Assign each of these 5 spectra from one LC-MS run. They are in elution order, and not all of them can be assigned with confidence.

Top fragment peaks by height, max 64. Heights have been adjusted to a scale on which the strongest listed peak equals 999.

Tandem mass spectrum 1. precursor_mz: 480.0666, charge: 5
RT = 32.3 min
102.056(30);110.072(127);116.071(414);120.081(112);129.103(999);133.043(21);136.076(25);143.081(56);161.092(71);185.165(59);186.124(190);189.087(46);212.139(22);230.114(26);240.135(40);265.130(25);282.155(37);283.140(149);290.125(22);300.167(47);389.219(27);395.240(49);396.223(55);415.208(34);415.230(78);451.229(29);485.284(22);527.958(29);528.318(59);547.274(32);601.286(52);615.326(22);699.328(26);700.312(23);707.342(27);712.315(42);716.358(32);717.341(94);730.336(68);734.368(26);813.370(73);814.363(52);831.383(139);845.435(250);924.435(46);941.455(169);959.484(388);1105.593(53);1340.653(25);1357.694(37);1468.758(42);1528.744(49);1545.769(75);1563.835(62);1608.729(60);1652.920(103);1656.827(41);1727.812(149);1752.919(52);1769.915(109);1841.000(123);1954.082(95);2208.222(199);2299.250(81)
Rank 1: STHGKFNGTVKAENGKLVINGKP (probable, 90%)
Mods: none
Labelled peaks:
ion	m/z
y1	116.071
y21	2208.222
imm(H)	110.072
imm(F)	120.081
b17	1769.915
y4	415.230
a2	161.092
y5	528.318
b17-NH3	1752.919
b15	1528.744
internal-NGK	300.167
b2	189.087
b16	1656.827
b13	1357.694
b8++	415.208
imm(E)	102.056
b13-NH3	1340.653

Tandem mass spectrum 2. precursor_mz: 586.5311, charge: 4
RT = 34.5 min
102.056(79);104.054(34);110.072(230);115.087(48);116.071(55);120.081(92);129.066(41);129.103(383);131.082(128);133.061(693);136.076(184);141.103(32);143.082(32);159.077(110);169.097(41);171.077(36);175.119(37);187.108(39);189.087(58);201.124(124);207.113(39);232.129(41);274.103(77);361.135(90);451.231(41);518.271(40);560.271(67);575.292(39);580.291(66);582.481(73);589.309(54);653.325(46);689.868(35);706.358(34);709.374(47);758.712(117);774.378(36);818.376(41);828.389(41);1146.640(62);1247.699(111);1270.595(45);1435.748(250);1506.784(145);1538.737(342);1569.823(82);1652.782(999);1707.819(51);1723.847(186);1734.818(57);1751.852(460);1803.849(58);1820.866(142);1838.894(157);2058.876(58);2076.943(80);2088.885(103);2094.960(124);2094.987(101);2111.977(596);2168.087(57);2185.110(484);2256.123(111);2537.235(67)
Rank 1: KKNHEEEMRDLQNVSTGDVN (probable, 90%)
Mods: none
From protein: Keratin, type I cytoskeletal 10 (Krt10, P02535)
Location: 282-301
Labelled peaks:
ion	m/z
b13	1652.782
y1	133.061
b18	2111.977
b14	1751.852
b2++	129.103
b12	1538.737
imm(H)	110.072
a14	1723.847
b15	1838.894
b15-H2O	1820.866
internal-TG-CO	131.082
b18-NH3	2094.960
internal-TG	159.077
internal-STGD	361.135
imm(E)	102.056
internal-TGD	274.103
internal-ST	189.087
b14-NH3	1734.818
b13-NH3++	818.376
internal-VS-H2O	169.097
y2	232.129
internal-VS	187.108
internal-ST-H2O	171.077
imm(M)	104.054

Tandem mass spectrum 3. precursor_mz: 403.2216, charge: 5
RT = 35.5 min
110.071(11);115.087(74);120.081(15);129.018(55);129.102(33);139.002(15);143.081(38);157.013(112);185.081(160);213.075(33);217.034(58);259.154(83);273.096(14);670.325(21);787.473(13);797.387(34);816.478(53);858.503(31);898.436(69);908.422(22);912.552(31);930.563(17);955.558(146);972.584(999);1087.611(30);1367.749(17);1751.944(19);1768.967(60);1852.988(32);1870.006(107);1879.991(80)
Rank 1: AATNRPNSIDPALRRFGR (possible, 60%)
Labelled peaks:
ion	m/z
y8	972.584
y8-NH3	955.558
y16	1870.006
a2	115.087
y15	1768.967
b2	143.081
y16-NH3	1852.988
y7-NH3	858.503
y9	1087.611
y15-NH3	1751.944
imm(F)	120.081
y6-NH3	787.473

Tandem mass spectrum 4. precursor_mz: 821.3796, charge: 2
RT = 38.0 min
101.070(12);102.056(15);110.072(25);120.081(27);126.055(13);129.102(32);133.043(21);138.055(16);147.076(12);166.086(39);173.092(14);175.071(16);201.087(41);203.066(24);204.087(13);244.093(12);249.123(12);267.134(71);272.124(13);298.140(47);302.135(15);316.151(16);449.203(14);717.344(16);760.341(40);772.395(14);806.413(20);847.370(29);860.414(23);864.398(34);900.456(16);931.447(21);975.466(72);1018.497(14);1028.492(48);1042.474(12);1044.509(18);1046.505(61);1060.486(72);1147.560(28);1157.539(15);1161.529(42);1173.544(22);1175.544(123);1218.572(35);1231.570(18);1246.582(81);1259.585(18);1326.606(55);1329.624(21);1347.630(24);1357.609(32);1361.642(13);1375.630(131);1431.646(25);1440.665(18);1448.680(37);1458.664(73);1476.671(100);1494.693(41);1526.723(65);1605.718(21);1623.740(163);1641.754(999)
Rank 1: DSIC[+57.0215]QRSKAEAETF (confident, 99%)
Mods: carbamidomethylation on C4
From protein: Keratin, type II cytoskeletal 1 (Krt1, P04104)
Location: 367-380
Labelled peaks:
ion	m/z
parent	1641.754
b12	1375.630
b10	1175.544
b13	1476.671
b11	1246.582
b13-H2O	1458.664
b8	975.466
y2	267.134
y13	1526.723
b9	1046.505
y11	1326.606
b9-H2O	1028.492
b3-H2O	298.140
b6	760.341
y1	166.086
a13	1448.680
b12-H2O	1357.609
b7	847.370
imm(F)	120.081
a12	1347.630
b2	203.066
imm(C(cam))	133.043
a2	175.071
b3	316.151
b10-H2O	1157.539
imm(E)	102.056
internal-AET	302.135
y4-H2O	449.203
internal-AEA	272.124
imm(Q)	101.070
y2-H2O	249.123

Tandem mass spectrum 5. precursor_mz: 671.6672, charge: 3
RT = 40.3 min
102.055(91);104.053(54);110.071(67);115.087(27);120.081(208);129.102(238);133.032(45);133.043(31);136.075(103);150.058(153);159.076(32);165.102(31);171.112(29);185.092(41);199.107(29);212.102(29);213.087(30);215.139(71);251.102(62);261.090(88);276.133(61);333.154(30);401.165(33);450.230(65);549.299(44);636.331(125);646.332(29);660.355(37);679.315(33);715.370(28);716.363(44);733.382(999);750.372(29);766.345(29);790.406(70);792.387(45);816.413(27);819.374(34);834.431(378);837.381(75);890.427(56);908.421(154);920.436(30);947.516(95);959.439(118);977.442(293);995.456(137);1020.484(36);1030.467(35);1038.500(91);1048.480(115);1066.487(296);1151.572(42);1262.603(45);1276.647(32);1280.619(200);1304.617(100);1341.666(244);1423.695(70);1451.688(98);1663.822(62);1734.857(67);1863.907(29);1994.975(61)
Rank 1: SGGSRSFSAASAITPSVSRTS (probable, 90%)
Mods: none
From protein: Keratin, type II cytoskeletal 5 (Krt5, Q922U2)
Location: 11-31
Labelled peaks:
ion	m/z
y7	733.382
y8	834.431
b12	1066.487
b11-H2O	977.442
imm(F)	120.081
b14	1280.619
b10	908.421
b11	995.456
y6	636.331
b12-H2O	1048.480
y9	947.516
a12	1038.500
b9	837.381
internal-IT	215.139
y4	450.230
b14-H2O	1262.603
y5	549.299
y7-NH3	716.363
internal-PS	185.092
b9-H2O	819.374
b7	679.315
internal-SA	159.076
internal-TP-CO	171.112
b8	766.345
internal-TP	199.107
y7-H2O	715.370
y8-H2O	816.413

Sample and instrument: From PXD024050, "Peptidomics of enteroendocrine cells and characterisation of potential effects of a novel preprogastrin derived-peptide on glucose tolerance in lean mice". Taxon: Mus musculus. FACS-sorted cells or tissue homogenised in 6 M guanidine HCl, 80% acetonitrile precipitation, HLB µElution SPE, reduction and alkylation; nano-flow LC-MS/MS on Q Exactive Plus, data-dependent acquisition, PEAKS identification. Peptides analyzed as is, no protease digest.